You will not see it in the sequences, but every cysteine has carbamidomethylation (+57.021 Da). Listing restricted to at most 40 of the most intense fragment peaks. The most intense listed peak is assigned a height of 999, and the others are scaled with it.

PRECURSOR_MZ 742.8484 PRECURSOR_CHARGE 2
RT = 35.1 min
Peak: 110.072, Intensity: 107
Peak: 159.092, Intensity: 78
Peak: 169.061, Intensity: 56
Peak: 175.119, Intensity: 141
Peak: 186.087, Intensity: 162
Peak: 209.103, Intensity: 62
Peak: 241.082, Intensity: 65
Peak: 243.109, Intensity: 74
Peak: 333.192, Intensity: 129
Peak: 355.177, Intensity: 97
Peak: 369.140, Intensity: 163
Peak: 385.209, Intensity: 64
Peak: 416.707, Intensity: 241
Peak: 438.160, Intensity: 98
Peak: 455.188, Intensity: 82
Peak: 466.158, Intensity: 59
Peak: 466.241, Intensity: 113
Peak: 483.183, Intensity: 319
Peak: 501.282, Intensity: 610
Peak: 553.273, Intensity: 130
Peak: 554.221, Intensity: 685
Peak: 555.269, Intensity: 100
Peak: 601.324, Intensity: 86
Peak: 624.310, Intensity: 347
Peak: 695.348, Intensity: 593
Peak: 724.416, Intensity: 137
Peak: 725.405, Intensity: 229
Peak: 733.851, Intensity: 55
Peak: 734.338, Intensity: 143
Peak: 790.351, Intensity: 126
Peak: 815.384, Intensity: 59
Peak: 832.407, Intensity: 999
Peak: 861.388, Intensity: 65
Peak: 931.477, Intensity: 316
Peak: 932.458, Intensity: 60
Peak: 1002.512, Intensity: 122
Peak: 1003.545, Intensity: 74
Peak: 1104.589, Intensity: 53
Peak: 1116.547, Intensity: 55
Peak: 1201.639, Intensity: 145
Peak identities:
ion	m/z
immonium H	110.072
y1	175.119
NA internal	186.087
HA internal	209.103
b2	241.082
QN internal	243.109
b3	369.140
y8 2+	416.707
a4	455.188
b4-NH3	466.158
y4	466.241
b4	483.183
y5	553.273
b5	554.221
y6	624.310
y7	695.348
parent-NH3 2+	734.338
b7	790.351
y8-NH3	815.384
y8	832.407
b8	861.388
y9	931.477
y10	1002.512
y11	1116.547
Peptide: (pyro)-QEQNAVHAASGYAR, secure, 99%
PTMs: cyclisation to pyroglutamate on the N-terminus
Monoisotopic mass: 1483.6804 Da
Precursor mass error: +1.2 ppm
Matched intensity: 72%
Cleavages seen: 10 of 13
Measured neutral mass: 1483.682 Da

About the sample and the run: The sample was obtained from Moorella thermoacetica ATCC 39073. Protease used: trypsin. Instrument = Orbitrap Fusion Lumos; fragmentation = HCD.